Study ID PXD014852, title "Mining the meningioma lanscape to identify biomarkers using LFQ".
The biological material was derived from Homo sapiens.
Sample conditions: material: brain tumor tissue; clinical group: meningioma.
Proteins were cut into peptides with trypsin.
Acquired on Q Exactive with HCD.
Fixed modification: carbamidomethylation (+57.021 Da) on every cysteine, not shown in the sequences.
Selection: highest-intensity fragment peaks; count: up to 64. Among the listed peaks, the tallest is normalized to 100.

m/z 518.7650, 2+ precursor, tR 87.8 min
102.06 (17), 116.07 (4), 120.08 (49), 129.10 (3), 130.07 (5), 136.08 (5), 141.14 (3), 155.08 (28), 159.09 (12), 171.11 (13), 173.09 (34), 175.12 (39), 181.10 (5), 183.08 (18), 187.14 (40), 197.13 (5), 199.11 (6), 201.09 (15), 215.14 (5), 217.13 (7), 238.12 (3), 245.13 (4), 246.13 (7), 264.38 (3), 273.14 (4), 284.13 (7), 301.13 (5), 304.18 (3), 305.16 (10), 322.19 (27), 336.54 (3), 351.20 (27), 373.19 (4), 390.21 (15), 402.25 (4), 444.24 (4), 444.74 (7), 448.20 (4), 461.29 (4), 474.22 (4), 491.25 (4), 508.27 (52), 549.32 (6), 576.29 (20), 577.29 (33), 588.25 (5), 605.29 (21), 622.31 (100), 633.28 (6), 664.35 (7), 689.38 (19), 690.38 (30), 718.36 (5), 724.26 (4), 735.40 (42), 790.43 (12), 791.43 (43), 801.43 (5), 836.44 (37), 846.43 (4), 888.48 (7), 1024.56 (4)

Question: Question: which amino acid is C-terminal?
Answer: Arginine, R.

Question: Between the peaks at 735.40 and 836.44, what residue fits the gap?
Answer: The observed gap, 101.04, agrees with the residue mass of threonine (T), 101.05.

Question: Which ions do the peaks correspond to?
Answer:
ion	m/z
y1 +R	175.12
y2 +F	322.19
y3 +W	508.27
y4 +N	622.31
y5 +L	735.40
y6 +T	836.44
b2 +EA	201.09
y2-NH3	305.16
y3-NH3	491.25
y4-NH3	605.29
b2-H2O	183.08
b3-H2O	284.13
a1	102.06
a2	173.09
TL-CO internal	187.14
TL-H2O internal	197.13
TL internal	215.14
NW-CO internal	273.14
NW internal	301.13
NWF internal	448.20
F immonium	120.08
W immonium	159.09

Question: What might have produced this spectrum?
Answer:
#1 EATLNWFR (99%)

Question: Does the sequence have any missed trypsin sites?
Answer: No missed cleavages.

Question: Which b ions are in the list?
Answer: b2.

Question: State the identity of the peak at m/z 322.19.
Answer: The peak at m/z 322.19 is y2: the last 2 residues (FR), charge 1+.

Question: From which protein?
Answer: Inorganic pyrophosphatase 2, mitochondrial (PPA2, Q9H2U2), residues 232 to 239.